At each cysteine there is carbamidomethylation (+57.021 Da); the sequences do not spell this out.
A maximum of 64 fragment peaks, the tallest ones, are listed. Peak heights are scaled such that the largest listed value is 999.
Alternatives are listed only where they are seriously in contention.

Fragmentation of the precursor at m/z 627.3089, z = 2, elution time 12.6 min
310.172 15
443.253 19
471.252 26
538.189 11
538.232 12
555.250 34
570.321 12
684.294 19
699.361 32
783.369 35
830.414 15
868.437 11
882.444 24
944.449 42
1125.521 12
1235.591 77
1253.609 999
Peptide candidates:
1. KGDAVVEMNYK, 0.99
PTMs: none; Molecular formula: C54H88N14O18S; Calculated monoisotopic mass: 1252.6122 Da; Mass error: -7.1 ppm; Intensity explained: 91%; Backbone bonds with an ion: 7 of 10; Precursor neutral mass: 1252.603 Da
Labelled peaks: 310.172 = y(2), 555.250 = y(4), 684.294 = y(5), 783.369 = y(6), 882.444 = y(7), 1125.521 = y(10), 471.252 = b(5), 570.321 = b(6), 699.361 = b(7), 830.414 = b(8), 944.449 = b(9), 538.232 = y(4)-NH3, 1253.609 = p

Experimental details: Digestion enzyme: trypsin.